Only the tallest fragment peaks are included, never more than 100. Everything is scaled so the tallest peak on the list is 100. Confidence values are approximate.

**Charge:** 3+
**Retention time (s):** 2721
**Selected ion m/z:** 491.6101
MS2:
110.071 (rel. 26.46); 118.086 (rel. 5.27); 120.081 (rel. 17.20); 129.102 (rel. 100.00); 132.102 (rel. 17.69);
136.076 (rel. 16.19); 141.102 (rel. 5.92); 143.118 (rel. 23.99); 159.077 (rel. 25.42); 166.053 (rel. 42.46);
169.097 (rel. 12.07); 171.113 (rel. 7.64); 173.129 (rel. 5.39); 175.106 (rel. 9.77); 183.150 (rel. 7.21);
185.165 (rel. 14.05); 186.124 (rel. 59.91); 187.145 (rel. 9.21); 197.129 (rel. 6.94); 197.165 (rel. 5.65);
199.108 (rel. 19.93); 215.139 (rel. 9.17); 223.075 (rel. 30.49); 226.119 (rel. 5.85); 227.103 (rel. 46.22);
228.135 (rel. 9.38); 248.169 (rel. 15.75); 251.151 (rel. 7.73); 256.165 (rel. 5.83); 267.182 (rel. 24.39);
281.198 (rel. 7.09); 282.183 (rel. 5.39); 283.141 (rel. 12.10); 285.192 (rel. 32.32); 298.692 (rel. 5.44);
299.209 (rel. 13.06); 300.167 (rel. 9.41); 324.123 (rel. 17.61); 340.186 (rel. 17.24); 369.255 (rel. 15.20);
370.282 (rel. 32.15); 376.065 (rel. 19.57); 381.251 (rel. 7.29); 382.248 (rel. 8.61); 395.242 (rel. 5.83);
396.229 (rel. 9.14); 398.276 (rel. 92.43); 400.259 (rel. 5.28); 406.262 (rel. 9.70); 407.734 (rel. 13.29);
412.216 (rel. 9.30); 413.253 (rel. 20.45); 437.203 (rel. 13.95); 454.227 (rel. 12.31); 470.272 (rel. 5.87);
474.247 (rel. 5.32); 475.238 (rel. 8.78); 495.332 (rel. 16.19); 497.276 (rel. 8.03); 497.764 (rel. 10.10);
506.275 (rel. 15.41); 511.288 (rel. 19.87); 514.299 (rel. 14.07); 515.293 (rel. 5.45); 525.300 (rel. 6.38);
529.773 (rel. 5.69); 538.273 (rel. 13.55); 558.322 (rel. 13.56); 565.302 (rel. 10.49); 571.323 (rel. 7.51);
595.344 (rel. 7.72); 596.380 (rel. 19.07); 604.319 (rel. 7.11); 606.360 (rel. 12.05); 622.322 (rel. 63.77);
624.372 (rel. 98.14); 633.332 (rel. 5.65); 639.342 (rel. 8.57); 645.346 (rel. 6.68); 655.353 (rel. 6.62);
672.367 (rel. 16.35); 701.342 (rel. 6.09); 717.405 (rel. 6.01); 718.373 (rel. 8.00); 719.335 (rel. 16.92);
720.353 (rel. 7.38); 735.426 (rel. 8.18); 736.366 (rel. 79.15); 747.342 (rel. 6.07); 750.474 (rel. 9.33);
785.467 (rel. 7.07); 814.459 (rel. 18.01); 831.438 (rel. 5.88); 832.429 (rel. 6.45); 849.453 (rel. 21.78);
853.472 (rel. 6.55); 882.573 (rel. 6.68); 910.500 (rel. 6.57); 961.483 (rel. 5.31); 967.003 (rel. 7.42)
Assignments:
ion	m/z
y1+ +M(ox)	166.05
y2+ +G	223.08
y3+ +T	324.12
y4+ +L	437.20
y5+ +K	565.30
y6+ +G	622.32
y7+ +N	736.37
y8+ +L	849.45
y10++ +PE	538.27
b2+ +GK	186.12
b3+ +V	285.19
b4+ +I	398.28
b5+ +P	495.33
b5++	248.17
b6+ +E	624.37
y2-CH4SO+	159.08
y6-CH4SO+	558.32
y6-H2O+	604.32
y7-CH4SO+	672.37
y7-NH3+	719.34
y8-H2O+	831.44
y8-NH3+	832.43
y10-CH4SO++	506.28
b2-NH3+	169.10
b3-H2O+	267.18
b4-NH3+	381.25
b6-H2O+	606.36
a4+	370.28
a6+	596.38
int(LT-CO)	187.15
int(LT-H2O)	197.13
int(PE-CO)	199.11
int(LT)	215.14
int(PE)	227.10
int(LN)	228.14
int(GKL)	299.21
int(NGK)	300.17
int(IPE)	340.19
int(GKLT)	400.26
int(LNGK)	413.25
int(PELN)	454.23
Peptide candidates:
1. GKVIPELNGKLTGM(ox) [50%]
2. GKVLPELNGKLTGM(ox) [50%]

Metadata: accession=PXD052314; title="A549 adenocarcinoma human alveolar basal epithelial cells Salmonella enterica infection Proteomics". Species in the dataset: Escherichia coli and Homo sapiens. Recorded for this sample: strain: A549; material: cells. Digestion enzyme: none used. The measurements used Orbitrap Exploris 480 as the mass spectrometer and HCD for fragmentation.